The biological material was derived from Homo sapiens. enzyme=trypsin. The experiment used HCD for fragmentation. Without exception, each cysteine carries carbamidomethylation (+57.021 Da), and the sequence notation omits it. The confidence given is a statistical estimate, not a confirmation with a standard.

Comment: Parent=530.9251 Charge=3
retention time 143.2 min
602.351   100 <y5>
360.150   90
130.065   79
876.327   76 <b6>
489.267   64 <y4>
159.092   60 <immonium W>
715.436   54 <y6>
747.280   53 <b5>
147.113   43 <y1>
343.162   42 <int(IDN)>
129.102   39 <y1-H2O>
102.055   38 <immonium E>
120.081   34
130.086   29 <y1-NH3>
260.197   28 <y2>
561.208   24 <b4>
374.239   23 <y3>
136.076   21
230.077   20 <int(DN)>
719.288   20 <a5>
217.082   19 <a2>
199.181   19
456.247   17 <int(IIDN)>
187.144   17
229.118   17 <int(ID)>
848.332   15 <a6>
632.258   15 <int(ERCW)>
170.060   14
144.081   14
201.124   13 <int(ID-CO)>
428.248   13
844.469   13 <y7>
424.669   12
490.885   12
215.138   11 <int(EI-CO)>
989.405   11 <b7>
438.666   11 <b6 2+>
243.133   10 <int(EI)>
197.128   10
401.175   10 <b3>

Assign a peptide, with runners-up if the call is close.
* DERCWEIIDNIK 0.99

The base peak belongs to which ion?
The annotation at m/z 602.351 is y5, which stands for the last 5 residues (IDNIK), charge 1+.

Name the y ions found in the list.
y1, y2, y3, y4, y5, y6 and y7.

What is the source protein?
FSD1-like protein (FSD1L, Q9BXM9), residues 247 to 258.

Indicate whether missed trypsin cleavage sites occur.
1 missed, following R3.